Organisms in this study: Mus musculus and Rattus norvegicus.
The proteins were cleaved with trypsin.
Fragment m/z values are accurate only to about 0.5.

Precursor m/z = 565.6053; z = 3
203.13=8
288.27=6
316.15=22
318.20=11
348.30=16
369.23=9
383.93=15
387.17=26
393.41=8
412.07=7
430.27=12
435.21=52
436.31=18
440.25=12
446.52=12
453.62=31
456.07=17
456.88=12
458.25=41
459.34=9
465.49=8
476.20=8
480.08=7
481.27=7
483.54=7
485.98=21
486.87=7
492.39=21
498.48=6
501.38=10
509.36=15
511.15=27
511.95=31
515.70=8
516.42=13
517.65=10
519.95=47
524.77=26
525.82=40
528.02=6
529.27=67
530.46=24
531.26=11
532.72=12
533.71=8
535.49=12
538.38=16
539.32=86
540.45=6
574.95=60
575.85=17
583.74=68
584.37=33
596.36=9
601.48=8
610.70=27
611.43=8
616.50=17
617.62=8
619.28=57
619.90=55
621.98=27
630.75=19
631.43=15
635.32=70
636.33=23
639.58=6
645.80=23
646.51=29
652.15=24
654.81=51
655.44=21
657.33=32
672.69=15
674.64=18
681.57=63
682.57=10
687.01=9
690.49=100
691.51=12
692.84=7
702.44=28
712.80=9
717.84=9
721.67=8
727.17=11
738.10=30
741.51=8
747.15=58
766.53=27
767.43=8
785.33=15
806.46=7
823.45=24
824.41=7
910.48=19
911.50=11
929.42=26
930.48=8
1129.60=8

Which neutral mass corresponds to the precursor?
By the relation M = (m/z − 1.00728) × 3, M is 1693.794 Da.

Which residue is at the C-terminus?
K = lysine.

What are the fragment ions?
b2	203.13
a3	288.27
b3	316.15
y6²⁺	318.20
y3	348.30
b4-H2O	369.23
b4	387.17
b8²⁺	393.41
y8²⁺	412.07
a5	430.27
y4	435.21
y4 13C	436.31
b5-H2O	440.25
b5	458.25
b5 13C	459.34
b10²⁺	465.49
y10²⁺	519.95
b6	529.27
b6 13C	530.46
y11²⁺	583.74
y12²⁺	619.28
b13-H2O²⁺	621.98
b13²⁺	630.75
y6	635.32
y6 13C	636.33
y13²⁺	654.81
b7	657.33
y14²⁺	690.49
y15²⁺	747.15
b8	785.33
y8-NH3	806.46
y8	823.45
y8 13C	824.41
y9	910.48
y9 13C	911.50
b10	929.42
b10 13C	930.48

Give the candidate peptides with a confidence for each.
SDIAAAQQSGMSLSNSK
Posterior probability: 99%
Could also be: none

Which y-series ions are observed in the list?
y3, y4, y6, y8, y9, y10, y11, y12, y13, y14 and y15.

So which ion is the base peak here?
The peak at m/z 690.49 comes from y14²⁺, that is, the last 14 residues (AAAQQSGMSLSNSK), charge 2+.

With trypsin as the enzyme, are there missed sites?
No.